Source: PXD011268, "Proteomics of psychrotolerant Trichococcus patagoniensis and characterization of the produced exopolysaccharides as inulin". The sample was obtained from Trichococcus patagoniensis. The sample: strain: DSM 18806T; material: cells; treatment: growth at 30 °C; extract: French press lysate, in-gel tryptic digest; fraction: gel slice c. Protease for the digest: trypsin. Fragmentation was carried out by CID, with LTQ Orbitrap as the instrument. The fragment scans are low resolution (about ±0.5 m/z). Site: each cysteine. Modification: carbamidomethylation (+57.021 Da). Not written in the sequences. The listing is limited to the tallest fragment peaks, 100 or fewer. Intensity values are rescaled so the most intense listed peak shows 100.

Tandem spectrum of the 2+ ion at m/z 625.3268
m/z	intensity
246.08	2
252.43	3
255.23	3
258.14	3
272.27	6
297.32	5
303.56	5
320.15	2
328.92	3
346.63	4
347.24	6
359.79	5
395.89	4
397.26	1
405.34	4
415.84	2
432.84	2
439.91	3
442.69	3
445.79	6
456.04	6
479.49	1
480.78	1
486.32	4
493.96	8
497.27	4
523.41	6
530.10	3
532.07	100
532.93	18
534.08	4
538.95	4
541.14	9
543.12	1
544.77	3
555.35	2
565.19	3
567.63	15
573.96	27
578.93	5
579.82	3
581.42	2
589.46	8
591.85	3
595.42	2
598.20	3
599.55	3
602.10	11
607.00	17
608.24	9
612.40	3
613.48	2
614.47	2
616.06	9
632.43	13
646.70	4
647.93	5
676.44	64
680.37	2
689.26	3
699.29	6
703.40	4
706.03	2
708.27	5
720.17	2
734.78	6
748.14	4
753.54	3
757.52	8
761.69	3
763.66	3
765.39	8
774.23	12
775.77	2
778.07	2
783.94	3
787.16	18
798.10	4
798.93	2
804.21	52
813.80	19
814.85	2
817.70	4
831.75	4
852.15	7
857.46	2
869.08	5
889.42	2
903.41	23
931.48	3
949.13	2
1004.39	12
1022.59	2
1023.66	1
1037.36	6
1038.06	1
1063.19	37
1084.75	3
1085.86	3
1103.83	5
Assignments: 246.08 (y2), 676.44 (y5), 804.21 (y6), 903.41 (y7), 1063.19 (y8), 532.07 (y8++), 573.96 (b5), 1004.39 (b8), 787.16 (y6-NH3), 328.92 (b3-H2O), 616.06 (parent-H2O++)
Proposed peptide: SVCVQPFWVK (secure)
Chemical formula: C59H88N14O14S
Theoretical neutral mass: 1248.6325 Da
Precursor mass error: +5.2 ppm
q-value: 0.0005
Source protein: Deoxyribose-phosphate aldolase (deoC, A0A2T5IKD9)
Protein positions: 37-46
Measured neutral mass: 1248.639 Da
Order not shown by the fragments: S1-V2, P6-W8, V9-K10